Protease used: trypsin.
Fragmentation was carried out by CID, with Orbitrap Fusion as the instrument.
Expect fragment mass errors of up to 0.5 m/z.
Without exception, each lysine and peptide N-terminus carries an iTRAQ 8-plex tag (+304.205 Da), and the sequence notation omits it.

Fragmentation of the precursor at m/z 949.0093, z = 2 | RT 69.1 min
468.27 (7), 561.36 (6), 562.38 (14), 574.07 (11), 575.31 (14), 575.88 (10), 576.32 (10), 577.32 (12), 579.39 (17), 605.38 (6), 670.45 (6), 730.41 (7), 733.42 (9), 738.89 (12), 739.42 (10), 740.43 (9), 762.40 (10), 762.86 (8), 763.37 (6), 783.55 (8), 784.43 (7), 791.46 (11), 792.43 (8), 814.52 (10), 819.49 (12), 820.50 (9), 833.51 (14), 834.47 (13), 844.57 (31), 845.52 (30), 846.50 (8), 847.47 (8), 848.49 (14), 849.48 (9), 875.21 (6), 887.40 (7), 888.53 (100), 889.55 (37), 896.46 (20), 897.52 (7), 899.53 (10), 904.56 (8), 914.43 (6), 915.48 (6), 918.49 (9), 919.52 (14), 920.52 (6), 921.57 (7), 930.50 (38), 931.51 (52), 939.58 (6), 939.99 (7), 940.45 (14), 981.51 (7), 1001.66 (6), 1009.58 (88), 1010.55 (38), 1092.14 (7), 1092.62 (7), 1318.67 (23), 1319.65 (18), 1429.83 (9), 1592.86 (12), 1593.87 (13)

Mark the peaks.
mz,ion
579.39,y2 +QK
791.46,y4 +PD
888.53,y5 +P
1001.66,y6 +I
1429.83,y9 +HQY
468.27,b1 +Y
605.38,b2 +H
733.42,b3 +Q
896.46,b4 +Y
1009.58,b5 +I
1318.67,b8 +PPD
561.36,y2-H2O
562.38,y2-NH3
574.07,y7-H2O++
577.32,a2
981.51,a5
939.99,p-H2O++
889.55,y5 isotope
897.52,b4 isotope
1010.55,b5 isotope
1319.65,b8 isotope

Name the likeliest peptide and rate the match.
1) YHQYIPPDQK: strong, 90%

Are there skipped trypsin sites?
None.

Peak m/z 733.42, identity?
The ion b3 gives the peak at m/z 733.42; it corresponds to the first 3 residues (YHQ), charge 1+.